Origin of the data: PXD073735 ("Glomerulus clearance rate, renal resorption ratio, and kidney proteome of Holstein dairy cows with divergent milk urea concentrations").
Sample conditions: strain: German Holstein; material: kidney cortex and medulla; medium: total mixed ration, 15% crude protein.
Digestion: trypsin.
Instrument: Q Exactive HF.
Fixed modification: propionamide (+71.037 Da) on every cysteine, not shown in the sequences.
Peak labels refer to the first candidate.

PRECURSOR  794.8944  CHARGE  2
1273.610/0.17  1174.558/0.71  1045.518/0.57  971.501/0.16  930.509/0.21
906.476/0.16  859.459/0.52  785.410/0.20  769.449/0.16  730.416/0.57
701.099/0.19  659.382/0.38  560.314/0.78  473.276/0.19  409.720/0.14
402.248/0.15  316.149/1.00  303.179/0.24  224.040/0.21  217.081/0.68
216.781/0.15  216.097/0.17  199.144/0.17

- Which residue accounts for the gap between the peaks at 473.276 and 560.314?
  Gap: 87.038 | Match: serine (S) | Residue mass: 87.032

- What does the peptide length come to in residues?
  Residue count: 15.

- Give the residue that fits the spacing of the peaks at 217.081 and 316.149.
  Difference 99.068, in line with valine (V) (residue mass 99.068).

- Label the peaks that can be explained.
  303.179 y2 +QR
402.248 y3 +V
473.276 y4 +A
560.314 y5 +S
659.382 y6 +V
730.416 y7 +A
859.459 y8 +E
930.509 y9 +A
1045.518 y10 +D
1174.558 y11 +E
217.081 b2 +SE
316.149 b3 +V
199.144 int VV

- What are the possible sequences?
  {"SEVVEDAEAVSAVQR": "99%"}

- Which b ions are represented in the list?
  b2 and b3.

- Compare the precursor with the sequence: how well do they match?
  Against the calculated m/z of 794.8943, the error is +0.1 ppm.

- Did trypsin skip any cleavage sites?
  There are none.